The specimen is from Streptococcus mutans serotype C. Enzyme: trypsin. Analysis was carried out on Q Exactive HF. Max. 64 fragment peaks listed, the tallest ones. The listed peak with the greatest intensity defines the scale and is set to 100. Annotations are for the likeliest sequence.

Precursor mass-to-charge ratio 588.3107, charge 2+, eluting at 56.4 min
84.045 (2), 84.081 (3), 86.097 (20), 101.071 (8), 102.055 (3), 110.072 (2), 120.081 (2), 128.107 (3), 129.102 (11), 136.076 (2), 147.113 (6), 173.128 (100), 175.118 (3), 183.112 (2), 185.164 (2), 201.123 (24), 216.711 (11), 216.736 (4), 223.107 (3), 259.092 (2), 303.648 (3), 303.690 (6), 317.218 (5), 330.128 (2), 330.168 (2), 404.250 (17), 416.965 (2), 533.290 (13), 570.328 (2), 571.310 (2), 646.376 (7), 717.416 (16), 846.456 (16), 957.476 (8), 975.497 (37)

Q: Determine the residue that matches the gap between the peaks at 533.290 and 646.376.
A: A gap of 113.086 fits leucine or isoleucine (L/I), residue mass 113.084.

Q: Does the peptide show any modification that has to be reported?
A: Negative.

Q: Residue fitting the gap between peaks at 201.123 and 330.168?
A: Between the peaks lies a gap of 129.045, matching glutamate (E), for which the residue mass is 129.043.

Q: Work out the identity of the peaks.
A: 147.11 [y1], 317.22 [y3], 404.25 [y4], 533.29 [y5], 646.38 [y6], 717.42 [y7], 846.46 [y8], 975.50 [y9], 201.12 [b2], 330.17 [b3], 129.10 [y1-18], 183.11 [b2-18], 173.13 [a2], 259.09 [int EE], 330.13 [int EEA], 84.05 [Imm-E-18], 84.08 [Imm-K-17], 86.10 [Imm-L/I], 102.06 [Imm-E]

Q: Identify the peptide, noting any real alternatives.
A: TVEEAIESGLK
Confidence in the match: almost certain, 99%
Other possibilities: none

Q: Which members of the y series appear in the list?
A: y1, y3, y4, y5, y6, y7, y8 and y9.